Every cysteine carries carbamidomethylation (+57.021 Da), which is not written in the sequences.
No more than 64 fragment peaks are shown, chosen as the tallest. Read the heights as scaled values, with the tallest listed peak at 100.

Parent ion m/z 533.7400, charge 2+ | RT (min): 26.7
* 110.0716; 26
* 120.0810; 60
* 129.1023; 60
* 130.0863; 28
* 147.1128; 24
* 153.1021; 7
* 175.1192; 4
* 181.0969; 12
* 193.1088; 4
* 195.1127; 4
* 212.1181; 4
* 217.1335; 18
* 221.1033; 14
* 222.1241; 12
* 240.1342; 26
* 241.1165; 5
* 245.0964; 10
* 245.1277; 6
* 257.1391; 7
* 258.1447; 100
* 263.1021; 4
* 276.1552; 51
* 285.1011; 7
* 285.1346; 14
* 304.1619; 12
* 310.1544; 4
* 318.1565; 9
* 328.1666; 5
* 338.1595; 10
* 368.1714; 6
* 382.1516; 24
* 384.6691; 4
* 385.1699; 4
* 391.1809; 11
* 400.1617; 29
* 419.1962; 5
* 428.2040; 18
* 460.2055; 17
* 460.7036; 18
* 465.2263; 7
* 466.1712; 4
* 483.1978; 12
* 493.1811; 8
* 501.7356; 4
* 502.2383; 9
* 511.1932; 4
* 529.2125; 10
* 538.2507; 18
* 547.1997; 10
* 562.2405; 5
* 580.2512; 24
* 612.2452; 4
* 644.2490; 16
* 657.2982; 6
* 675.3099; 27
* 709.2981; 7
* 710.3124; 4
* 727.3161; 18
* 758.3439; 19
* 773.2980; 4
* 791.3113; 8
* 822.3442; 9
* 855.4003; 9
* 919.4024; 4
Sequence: FPM(ox)HFDEK - strong
Formula: C49H67N11O14S
Monoisotopic mass: 1065.4590 Da
Mass error: +6.1 ppm
Share of listed intensity explained: 77%
Bond coverage: 7 of 7
Source protein: ERO1-like protein beta (ERO1B, Q86YB8)
Position in protein: 353-360
Order taken from the database: none
Explained peaks: Imm-H at 110.0716 | Imm-F at 120.0810 | y1-H2O at 129.1023 | y1-NH3 at 130.0863 | y1 at 147.1128 | a2 at 217.1335 | PM(ox) internal at 245.0964 | b2 at 245.1277 | HF-CO internal at 257.1391 | y2-H2O at 258.1447 | FD internal at 263.1021 | y2 at 276.1552 | M(ox)H internal at 285.1011 | HF internal at 285.1346 | b3-CH4SO at 328.1666 | y5^2+ at 338.1595 | PM(ox)H internal at 382.1516 | y3 at 391.1809 | HFD internal at 400.1617 | y7-CH4SO^2+ at 428.2040 | y7^2+ at 460.2055 | y7^2+ iso1 at 460.7036 | b4-CH4SO at 465.2263 | parent-CH4SO^2+ at 501.7356 | b4 at 529.2125 | y4 at 538.2507 | M(ox)HFD internal at 547.1997 | PM(ox)HFD internal at 644.2490 | y5-H2O at 657.2982 | y5 at 675.3099 | b6-CH4SO at 727.3161 | y6-CH4SO at 758.3439 | b6-H2O at 773.2980 | b6 at 791.3113 | y6 at 822.3442 | y7-CH4SO at 855.4003 | y7 at 919.4024

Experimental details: Derived from Homo sapiens. The spectra were recorded with HCD fragmentation.